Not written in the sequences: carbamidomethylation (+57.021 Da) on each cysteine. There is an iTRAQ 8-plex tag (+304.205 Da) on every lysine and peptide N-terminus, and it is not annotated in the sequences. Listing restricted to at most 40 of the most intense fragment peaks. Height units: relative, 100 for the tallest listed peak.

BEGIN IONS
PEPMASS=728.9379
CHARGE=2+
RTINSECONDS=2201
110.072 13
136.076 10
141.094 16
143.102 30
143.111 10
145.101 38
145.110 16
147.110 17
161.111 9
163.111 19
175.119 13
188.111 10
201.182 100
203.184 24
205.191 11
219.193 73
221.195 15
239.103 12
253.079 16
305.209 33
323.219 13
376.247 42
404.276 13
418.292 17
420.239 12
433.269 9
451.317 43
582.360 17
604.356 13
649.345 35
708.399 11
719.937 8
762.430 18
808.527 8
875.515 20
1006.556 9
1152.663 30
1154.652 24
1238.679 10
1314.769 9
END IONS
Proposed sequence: AGTDLLMK, 99%
Chemical formula: C50[13C]14H113N15[15N]2O18S
Precursor mass error: +2.2 ppm
Protein match: Chaperone DnaJ C-terminal domain-containing protein (C7M84_014857, A0A3R7LXF1)
Position in protein: 39-46
Species: Penaeus vannamei
Order not shown by the fragments: T3-D4
Peak labels:
y1: 451.317
b1: 376.247
b4: 649.345
b6: 875.515
b5: 762.430
y2: 582.360
b7: 1006.556
b2: 433.269
y4: 808.527
p-H2O 2+: 719.937

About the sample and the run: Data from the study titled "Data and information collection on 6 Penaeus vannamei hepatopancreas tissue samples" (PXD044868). Species of origin: Penaeus vannamei. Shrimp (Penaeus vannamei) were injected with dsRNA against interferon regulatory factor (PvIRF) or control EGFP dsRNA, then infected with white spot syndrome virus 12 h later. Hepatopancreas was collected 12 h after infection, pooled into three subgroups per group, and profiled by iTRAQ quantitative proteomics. Proteolytic enzyme: trypsin. The instrument used was Q Exactive HF.